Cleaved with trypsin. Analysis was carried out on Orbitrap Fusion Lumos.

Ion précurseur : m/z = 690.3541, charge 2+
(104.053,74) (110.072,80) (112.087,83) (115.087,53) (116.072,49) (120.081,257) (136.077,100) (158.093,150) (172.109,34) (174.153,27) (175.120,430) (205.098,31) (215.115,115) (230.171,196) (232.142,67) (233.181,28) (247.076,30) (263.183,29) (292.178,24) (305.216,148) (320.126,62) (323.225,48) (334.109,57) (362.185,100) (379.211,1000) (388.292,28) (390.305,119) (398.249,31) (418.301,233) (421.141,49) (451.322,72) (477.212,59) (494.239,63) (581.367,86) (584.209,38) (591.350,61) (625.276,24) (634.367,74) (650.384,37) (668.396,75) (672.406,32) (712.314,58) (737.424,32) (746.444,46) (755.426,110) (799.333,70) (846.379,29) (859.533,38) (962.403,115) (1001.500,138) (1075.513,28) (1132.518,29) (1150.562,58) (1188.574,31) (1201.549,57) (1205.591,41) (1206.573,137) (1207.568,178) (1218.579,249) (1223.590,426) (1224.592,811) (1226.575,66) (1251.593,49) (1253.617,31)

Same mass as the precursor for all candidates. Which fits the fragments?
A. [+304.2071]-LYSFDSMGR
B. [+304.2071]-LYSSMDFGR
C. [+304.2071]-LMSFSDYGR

Candidate B: [+304.2071]-LYSSMDFGR. b and y ions that find a matching peak: 9 for A, 13 for B and 5 for C.

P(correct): 99%
Annotated peaks: Imm-M at 104.053 | Imm-R-NH3 at 112.087 | Imm-F at 120.081 | Imm-Y at 136.077 | y1-NH3 at 158.093 | y1 at 175.120 | int. FG at 205.098 | y2-NH3 at 215.115 | y2 at 232.142 | int. MD at 247.076 | cleaved tag at 305.216 | int. DFG at 320.126 | int. SMD at 334.109 | y3-NH3 at 362.185 | y3 at 379.211 | a1 at 390.305 | b1 at 418.301 | int. SSMD at 421.141 | y4-NH3 at 477.212 | y4 at 494.239 | b2 at 581.367 | y5 at 625.276 | b3-H2O at 650.384 | b3 at 668.396 | y6 at 712.314 | b4-H2O at 737.424 | b4 at 755.426 | y8 at 962.403 | b6 at 1001.500 | b8 at 1205.591